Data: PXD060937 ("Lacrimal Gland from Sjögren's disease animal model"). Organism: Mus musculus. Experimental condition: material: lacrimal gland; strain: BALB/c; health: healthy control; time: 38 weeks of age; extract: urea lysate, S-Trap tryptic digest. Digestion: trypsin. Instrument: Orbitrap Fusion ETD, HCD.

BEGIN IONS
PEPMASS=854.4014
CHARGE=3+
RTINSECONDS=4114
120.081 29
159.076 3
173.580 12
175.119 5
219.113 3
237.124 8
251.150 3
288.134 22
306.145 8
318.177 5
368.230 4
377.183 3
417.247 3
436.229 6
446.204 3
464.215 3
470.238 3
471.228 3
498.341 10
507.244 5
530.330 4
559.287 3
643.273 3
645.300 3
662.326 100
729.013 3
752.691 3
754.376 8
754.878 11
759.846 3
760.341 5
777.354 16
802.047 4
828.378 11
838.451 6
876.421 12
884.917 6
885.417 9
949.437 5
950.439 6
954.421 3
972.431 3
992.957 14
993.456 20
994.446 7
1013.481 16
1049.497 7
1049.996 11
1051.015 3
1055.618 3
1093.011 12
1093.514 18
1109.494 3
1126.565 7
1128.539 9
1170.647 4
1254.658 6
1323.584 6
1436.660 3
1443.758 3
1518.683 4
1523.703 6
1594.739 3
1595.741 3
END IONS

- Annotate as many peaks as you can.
  y5 = 662.326, Imm-F = 120.081, b3-H2O = 288.134, y16^2+ 13C = 993.456, y18^2+ 13C = 1093.514, y6 = 777.354, y8 = 1013.481, y16^2+ = 992.957, y7 = 876.421, y18^2+ = 1093.011, y17^2+ 13C = 1049.996, y13^2+ = 828.378, y14^2+ 13C = 885.417, y19^2+ = 1128.539, b3 = 306.145, y9 = 1126.565, y17^2+ = 1049.497, y14^2+ = 884.917, b17^2+ = 950.439, y10 = 1254.658, y3 = 436.229, y1 = 175.119, y8^2+ = 507.244, y12^2+ 13C = 760.341, y15^2+ = 949.437, y12 = 1518.683, b2 = 159.076, b4 = 377.183, int(LH) = 251.150, y12^2+ = 759.846, b5-H2O = 446.204, b6-H2O = 559.287, y5-NH3 = 645.300, b5 = 464.215, int(FA) = 219.113, y19^3+ = 752.691

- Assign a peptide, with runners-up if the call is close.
  GTFASLSELHC(mmts)DKLHVDPENFR (prob. 0.99)
Likely co-fragmented peptide: TYSWDNAQVILVGNK (2+, m/z 854.44): y3 = 318.177, y4 = 417.247, y5 = 530.330, y10 = 1055.618, y11 = 1170.647, y13 = 1443.758